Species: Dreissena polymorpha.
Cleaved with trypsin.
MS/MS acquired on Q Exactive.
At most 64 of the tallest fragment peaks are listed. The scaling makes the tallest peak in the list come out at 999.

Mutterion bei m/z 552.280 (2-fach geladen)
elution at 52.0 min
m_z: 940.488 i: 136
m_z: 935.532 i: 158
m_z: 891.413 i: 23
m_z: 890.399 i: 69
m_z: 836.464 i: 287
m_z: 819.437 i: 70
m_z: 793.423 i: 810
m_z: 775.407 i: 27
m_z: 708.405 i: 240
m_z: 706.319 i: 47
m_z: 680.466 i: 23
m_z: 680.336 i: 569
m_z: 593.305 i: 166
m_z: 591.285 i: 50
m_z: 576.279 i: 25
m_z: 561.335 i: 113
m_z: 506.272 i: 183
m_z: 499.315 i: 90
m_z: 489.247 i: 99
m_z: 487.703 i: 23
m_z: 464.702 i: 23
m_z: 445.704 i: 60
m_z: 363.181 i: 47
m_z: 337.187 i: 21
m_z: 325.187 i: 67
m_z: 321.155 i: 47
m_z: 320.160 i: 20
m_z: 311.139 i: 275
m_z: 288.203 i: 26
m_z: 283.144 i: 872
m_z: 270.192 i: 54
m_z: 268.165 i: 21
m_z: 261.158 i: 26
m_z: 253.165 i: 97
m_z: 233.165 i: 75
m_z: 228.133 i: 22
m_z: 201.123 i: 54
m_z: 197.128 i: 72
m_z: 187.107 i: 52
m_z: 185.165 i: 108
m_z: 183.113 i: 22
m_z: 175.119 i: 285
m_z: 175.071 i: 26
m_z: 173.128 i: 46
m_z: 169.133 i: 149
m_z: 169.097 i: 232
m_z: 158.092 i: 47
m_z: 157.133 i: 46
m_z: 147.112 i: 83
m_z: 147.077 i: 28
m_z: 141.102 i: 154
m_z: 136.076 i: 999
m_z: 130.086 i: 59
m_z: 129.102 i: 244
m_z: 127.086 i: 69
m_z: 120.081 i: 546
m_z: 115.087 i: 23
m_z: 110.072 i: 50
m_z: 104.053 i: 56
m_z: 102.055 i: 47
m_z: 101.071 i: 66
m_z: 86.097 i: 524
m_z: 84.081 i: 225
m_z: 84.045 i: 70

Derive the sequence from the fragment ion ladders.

The precursor is at m/z 552.280, its charge is 2+, and its neutral mass is 1102.545 Da.

y series read C-terminus first; origin at water plus a proton (19.018):
y1 175.119: +156.101 = R
y ion 506.272: +331.153 = residues left unassigned
y ion 593.305: +87.033 = S
y ion 680.336: +87.031 = S
y ion 793.423: +113.087 = L/I
y ion 940.488: +147.065 = F
Subtract the last y ion from the whole peptide (MH+): 163.06 = Y

Together the steps give YFLSS<gap 331.153>R, with each open stretch written as its mass. L = Leu or Ile.

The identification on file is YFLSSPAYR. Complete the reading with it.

PAY weighs 331.153, for the gap of 331.153.
Total: 1102.545 Da calculated, 1102.545 Da from the precursor.

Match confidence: very high, 99%
Fragment assignments: [(136.076, "Y immonium"), (283.144, "a2"), (793.423, "y7"), (680.336, "y6"), (120.081, "F immonium"), (86.097, "L/I immonium"), (175.119, "y1"), (311.139, "b2"), (169.097, "PA internal"), (506.272, "y4"), (593.305, "y5"), (141.102, "PA-CO internal"), (940.488, "y8"), (489.247, "y4-NH3"), (233.165, "FL-CO internal"), (201.123, "LS internal"), (321.155, "y2-NH3"), (158.092, "y1-NH3"), (173.128, "LS-CO internal"), (147.077, "SS-CO internal"), (775.407, "y7-H2O"), (261.158, "FL internal"), (175.071, "SS internal"), (576.279, "y5-NH3"), (183.113, "LS-H2O internal")]